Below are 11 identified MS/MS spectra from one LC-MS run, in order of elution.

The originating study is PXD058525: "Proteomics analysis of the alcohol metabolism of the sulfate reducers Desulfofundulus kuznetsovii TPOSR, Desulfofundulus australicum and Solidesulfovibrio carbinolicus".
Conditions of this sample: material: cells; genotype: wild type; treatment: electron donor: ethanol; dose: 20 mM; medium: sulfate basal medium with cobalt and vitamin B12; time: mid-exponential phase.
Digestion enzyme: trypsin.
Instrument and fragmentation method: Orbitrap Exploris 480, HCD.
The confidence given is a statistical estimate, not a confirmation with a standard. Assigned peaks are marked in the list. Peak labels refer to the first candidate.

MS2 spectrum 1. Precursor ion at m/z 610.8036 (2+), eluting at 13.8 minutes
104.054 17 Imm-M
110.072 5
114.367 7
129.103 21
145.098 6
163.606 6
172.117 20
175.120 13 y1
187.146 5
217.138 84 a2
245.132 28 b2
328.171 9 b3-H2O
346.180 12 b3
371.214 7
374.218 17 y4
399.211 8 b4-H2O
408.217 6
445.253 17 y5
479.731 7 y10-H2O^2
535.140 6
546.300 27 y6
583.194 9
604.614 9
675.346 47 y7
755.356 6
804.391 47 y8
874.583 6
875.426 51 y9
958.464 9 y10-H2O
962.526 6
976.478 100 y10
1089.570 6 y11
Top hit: MLTAEETAGAAR
Reliability: 99%
Competing matches: none found
Mods: none; Elemental formula: C49H85N15O19S; Calculated monoisotopic mass: 1219.5867 Da; Error: +4.9 ppm; Neutral mass: 1219.593 Da; Residues whose order the peaks leave open: G9-A11

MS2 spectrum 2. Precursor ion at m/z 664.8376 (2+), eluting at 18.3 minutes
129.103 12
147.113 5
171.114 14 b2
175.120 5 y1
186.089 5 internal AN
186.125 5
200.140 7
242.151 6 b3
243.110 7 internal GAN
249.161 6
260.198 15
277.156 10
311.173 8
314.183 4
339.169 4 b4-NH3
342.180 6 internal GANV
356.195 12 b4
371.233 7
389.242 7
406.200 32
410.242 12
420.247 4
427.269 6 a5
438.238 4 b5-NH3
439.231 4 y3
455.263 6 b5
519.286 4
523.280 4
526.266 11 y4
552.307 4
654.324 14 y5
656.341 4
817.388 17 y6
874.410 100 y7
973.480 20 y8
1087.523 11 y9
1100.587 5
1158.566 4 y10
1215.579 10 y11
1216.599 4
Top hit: LGANVGYQSYTR
Reliability: 99%
Competing matches: none found
Mods: none; Elemental formula: C58H89N17O19; Calculated monoisotopic mass: 1327.6521 Da; Error: +6.5 ppm; Neutral mass: 1327.661 Da; Residues whose order the peaks leave open: Y10-T11

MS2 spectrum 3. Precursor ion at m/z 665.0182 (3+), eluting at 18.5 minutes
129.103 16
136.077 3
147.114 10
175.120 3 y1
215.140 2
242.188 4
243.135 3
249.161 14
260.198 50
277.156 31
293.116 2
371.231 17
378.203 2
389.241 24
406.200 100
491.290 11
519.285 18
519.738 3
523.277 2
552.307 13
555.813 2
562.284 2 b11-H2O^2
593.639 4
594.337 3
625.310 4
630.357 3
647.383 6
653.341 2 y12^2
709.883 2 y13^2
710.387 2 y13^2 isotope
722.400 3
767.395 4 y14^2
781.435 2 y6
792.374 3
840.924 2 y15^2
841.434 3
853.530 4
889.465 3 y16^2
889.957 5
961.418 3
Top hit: KSPFDISASAHAHQELVR
Reliability: 90%
Competing matches: none found
Mods: none; Elemental formula: C87H137N27O27; Calculated monoisotopic mass: 1992.0177 Da; Error: +7.5 ppm; Neutral mass: 1992.033 Da; Residues whose order the peaks leave open: K1-S2, S7-A12, H13-V17

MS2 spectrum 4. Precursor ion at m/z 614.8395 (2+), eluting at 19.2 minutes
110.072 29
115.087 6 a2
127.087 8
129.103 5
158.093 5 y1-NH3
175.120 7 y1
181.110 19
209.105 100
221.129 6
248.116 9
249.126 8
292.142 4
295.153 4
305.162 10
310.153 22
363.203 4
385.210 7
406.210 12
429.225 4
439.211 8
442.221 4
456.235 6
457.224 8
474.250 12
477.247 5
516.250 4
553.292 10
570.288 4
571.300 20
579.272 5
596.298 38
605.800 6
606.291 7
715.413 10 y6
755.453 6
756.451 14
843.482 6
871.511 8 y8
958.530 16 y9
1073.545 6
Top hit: AAQSGVALENIR
Reliability: 90%
Competing matches: none found
Mods: none; Elemental formula: C51H89N17O18; Calculated monoisotopic mass: 1227.6571 Da; Error: +5.9 ppm; Neutral mass: 1227.664 Da; Residues whose order the peaks leave open: A1-Q3, G5-V6, A7-I11

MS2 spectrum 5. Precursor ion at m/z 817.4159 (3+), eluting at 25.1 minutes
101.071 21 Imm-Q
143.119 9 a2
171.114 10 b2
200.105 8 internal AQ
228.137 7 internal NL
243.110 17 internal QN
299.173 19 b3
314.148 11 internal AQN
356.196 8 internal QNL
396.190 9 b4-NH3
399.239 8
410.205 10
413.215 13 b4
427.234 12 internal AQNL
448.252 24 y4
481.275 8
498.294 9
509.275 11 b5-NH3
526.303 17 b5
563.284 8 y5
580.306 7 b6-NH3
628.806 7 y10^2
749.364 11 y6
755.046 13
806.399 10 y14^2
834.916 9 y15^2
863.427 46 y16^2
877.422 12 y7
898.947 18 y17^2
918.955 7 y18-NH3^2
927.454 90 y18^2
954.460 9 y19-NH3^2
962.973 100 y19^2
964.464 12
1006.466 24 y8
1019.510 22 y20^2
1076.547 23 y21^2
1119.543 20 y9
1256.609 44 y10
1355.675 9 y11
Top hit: VAQNLAGAGGGQAVHLEQWDTATR
Reliability: 99%
Competing matches: none found
Mods: none; Elemental formula: C104H164N34O35; Calculated monoisotopic mass: 2449.2098 Da; Error: +6.5 ppm; Neutral mass: 2449.226 Da; Residues whose order the peaks leave open: V1-A2, G11-A13, T21-R24

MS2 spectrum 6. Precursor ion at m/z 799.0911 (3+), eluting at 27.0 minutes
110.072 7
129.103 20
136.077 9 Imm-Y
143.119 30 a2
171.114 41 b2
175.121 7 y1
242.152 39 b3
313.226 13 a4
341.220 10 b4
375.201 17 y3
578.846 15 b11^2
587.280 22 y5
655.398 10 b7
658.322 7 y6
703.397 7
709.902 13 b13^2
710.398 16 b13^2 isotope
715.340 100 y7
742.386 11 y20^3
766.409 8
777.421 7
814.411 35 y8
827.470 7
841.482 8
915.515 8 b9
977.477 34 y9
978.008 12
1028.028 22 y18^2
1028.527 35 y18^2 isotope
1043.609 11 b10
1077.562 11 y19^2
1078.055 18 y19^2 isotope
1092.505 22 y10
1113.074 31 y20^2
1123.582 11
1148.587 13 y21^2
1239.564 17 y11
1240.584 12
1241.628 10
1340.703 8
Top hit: VAAVTGRPYKLFDYVGAPDAER
Reliability: 99%
Competing matches: none found
Mods: none; Elemental formula: C109H167N29O32; Calculated monoisotopic mass: 2394.2332 Da; Error: +7.6 ppm; Neutral mass: 2394.251 Da; Residues whose order the peaks leave open: T5-R7, P8-Y9, P18-D19, A20-E21

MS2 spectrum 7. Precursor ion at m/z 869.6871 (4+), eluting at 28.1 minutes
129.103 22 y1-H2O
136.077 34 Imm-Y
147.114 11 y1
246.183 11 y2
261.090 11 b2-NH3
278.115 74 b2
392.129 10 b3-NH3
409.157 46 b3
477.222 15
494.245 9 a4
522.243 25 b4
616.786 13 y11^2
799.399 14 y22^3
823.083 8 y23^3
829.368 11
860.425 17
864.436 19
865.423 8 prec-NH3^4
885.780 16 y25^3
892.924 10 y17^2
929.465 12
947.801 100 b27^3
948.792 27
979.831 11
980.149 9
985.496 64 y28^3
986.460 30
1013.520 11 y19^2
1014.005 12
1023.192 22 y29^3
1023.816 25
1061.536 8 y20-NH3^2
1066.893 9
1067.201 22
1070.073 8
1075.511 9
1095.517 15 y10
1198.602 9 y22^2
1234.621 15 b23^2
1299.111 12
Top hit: YNMLIGESTAEQIKITVGSAHHSTSQGEMEVK
Reliability: 90%
Competing matches: none found
Mods: none; Elemental formula: C147H239N41O52S2; Calculated monoisotopic mass: 3474.6759 Da; Error: +12.5 ppm; Neutral mass: 3474.719 Da; Residues whose order the peaks leave open: Y1-N2, I5-E7, S8-T9, E11-I13, K14-I15, T16-H21, T24-G27, E28-E30

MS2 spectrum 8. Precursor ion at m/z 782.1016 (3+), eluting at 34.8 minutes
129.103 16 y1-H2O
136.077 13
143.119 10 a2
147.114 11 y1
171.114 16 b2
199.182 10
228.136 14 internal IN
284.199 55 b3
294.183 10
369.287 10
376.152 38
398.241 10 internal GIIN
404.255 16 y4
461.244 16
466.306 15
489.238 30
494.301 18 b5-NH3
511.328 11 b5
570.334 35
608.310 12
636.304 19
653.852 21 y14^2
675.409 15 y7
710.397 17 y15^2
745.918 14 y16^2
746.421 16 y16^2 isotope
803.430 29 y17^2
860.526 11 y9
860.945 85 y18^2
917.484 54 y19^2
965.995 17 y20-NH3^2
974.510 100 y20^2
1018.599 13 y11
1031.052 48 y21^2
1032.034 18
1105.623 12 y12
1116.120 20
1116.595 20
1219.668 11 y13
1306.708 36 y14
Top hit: IGIINLDDALSNSSAGKSALGSLK
Reliability: 99%
Competing matches: none found
Mods: none; Elemental formula: C100H174N28O36; Calculated monoisotopic mass: 2343.2646 Da; Error: +7.8 ppm; Neutral mass: 2343.283 Da; Residues whose order the peaks leave open: I1-G2, S14-A15, G16-K17, S18-L20, G21-L23

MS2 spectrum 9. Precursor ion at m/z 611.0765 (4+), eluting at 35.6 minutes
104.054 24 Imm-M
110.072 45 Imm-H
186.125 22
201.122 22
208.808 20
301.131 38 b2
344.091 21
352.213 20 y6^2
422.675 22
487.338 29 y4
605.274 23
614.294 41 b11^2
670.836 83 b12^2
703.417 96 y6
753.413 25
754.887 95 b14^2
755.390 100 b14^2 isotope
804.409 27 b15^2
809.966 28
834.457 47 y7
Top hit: HYLDDLERAGGIPAVMSELAKR
Reliability: 90%
Competing matches: none found
Mods: none; Elemental formula: C106H173N31O33S; Calculated monoisotopic mass: 2440.2533 Da; Error: +9.7 ppm; Neutral mass: 2440.277 Da; Residues whose order the peaks leave open: H1-Y2, L3-G11, P13-A14, S17-E18, L19-R22

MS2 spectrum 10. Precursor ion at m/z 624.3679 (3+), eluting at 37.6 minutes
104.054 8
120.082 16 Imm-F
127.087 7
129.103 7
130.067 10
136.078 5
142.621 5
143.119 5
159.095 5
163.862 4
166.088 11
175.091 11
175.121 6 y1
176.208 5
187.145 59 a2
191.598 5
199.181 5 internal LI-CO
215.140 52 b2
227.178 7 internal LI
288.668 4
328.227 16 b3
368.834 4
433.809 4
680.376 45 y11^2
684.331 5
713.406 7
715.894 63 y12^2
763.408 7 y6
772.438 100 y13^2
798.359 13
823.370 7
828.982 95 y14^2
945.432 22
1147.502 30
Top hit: TLILAPTRELAEQIFR
Reliability: 90%
Competing matches: none found
Mods: none; Elemental formula: C85H143N23O24; Calculated monoisotopic mass: 1870.0676 Da; Error: +7.6 ppm; Neutral mass: 1870.082 Da; Residues whose order the peaks leave open: T1-L2, P6-L10, A11-F15

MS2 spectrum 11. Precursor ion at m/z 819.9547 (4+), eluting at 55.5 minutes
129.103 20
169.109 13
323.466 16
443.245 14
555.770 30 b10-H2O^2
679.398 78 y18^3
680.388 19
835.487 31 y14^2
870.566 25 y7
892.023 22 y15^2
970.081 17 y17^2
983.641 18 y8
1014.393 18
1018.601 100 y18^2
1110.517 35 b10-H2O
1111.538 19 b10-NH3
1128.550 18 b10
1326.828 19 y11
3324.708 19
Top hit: IEGVQHEFSTIPGVIEDVTEIILNLKQVR
Reliability: 90%
Competing matches: none found
Mods: none; Elemental formula: C147H242N38O46; Calculated monoisotopic mass: 3275.7765 Da; Error: +4.0 ppm; Neutral mass: 3275.790 Da; Residues whose order the peaks leave open: I1-T10, G13-V14, E16-V18, T19-I21, L23-R29